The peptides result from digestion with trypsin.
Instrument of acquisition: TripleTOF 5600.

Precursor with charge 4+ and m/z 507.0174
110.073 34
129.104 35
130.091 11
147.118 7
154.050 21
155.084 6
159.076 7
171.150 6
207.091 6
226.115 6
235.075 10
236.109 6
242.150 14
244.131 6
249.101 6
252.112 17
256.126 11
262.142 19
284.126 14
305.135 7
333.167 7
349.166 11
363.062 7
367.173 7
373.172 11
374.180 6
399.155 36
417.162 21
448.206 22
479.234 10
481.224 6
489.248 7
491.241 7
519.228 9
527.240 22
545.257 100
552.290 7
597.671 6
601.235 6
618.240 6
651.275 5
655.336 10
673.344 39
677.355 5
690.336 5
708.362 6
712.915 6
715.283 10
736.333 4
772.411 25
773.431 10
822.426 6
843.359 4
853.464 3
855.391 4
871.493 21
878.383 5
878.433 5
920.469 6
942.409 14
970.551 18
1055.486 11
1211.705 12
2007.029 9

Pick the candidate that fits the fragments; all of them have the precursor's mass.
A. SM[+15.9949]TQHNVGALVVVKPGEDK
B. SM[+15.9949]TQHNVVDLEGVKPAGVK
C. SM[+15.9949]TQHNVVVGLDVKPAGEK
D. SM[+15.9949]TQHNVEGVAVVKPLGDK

A. Count of matched b and y ions: 15 for A, 6 for B, 6 for C and 7 for D.

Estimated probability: 99%
Fragment matches:
| m/z | ion |
|---|---|
| 262.142 | y2+ |
| 448.206 | y4+ |
| 545.257 | y5+ |
| 673.344 | y6+ |
| 772.411 | y7+ |
| 871.493 | y8+ |
| 970.551 | y9+ |
| 1211.705 | y12+ |
| 712.915 | y14++ |
| 597.671 | y17+++ |
| 235.075 | b2+ |
| 601.235 | b5+ |
| 715.283 | b6+ |
| 942.409 | b9+ |
| 1055.486 | b10+ |
| 129.104 | y1-H2O+ |
| 244.131 | y2-H2O+ |
| 373.172 | y3-H2O+ |
| 527.240 | y5-H2O+ |
| 655.336 | y6-H2O+ |
| 853.464 | y8-H2O+ |
| 242.150 | internal-GAL |
| 252.112 | internal-HN |
| 284.126 | internal-PGE |
| 367.173 | internal-TQH |
| 479.234 | internal-QHNV |
| 110.073 | Imm-H |